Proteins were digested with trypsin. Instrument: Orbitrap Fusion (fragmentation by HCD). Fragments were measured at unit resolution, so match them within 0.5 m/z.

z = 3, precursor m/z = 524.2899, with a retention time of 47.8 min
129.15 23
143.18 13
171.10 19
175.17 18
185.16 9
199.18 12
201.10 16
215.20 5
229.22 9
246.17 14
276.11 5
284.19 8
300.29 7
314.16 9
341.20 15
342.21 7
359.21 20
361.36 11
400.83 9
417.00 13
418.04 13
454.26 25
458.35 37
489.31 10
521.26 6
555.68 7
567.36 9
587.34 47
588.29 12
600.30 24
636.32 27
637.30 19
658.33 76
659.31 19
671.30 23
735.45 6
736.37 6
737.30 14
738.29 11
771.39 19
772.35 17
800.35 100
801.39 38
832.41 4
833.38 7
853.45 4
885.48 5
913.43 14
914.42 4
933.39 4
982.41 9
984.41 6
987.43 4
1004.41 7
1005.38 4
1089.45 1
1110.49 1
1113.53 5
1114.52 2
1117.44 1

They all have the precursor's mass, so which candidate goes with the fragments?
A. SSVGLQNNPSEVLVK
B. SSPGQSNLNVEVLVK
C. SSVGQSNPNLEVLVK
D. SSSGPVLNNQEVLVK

(B)
How many b and y ions match? 11 for A, 14 for B, 8 for C and 8 for D.

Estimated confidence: probable
Assignments: y7 at 800.35; b7 at 658.33; y5 at 587.34; y7 M+1 at 801.39; y4 at 458.35; y1-H2O at 129.15; y3 at 359.21; b8 at 771.39; b7 M+1 at 659.31; b2 at 175.17; y3-H2O at 341.20; y2 at 246.17; y8 at 913.43; y5 M+1 at 588.29; y7++ at 400.83; b5++ or y2-NH3 at 229.22; b10 at 984.41; b11 at 1113.53; b9 at 885.48; y8 M+1 at 914.42